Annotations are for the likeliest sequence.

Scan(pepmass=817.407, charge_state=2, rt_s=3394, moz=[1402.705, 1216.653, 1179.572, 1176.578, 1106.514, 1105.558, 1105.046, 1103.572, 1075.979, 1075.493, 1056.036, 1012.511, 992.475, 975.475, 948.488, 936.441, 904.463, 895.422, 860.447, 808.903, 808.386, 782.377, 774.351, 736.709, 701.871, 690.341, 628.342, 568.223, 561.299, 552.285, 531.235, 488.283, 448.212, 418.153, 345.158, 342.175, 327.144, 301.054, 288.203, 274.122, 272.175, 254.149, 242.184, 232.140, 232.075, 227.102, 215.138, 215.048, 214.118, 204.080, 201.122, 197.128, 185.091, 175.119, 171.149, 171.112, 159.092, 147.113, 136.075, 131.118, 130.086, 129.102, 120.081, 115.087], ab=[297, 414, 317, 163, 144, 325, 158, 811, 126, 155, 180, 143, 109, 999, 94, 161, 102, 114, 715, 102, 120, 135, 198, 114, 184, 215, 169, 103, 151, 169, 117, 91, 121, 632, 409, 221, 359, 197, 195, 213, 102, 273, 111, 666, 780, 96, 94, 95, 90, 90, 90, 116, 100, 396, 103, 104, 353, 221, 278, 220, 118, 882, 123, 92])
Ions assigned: 159.092 [immonium W], 171.112 [int. GI], 175.119 [y1], 197.128 [int. LT-H2O], 204.080 [a2], 215.138 [int. LT], 232.075 [b2], 232.140 [y2], 242.184 [int. LK], 418.153 [b3], 448.212 [y4], 531.235 [b4], 552.285 [y10++], 561.299 [y5], 690.341 [y6], 701.871 [y12++], 774.351 [b6], 808.386 [parent-H2O++], 808.903 [parent-NH3++], 860.447 [y8], 975.475 [y9], 1103.572 [y10], 1216.653 [y11]
Shortlist:
1. AC[Carbamidomethyl]WLKDGIELTDGR [near certain]
Elemental formula: C70H112N20O23S
Monoisotopic mass: 1632.7930 Da
Share of listed intensity explained: 50%
Bond coverage: 10 of 13
Source protein: Obscurin (Obscn, A2AAJ9)
Precursor neutral mass: 1632.799 Da
Residues whose order the peaks leave open: A1-C2, G7-I8, T11-D12

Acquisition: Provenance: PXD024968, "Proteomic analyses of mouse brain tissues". Organism(s): Mus musculus. Proteins were cut into peptides with trypsin. Recorded with HCD fragmentation (instrument: Q Exactive HF).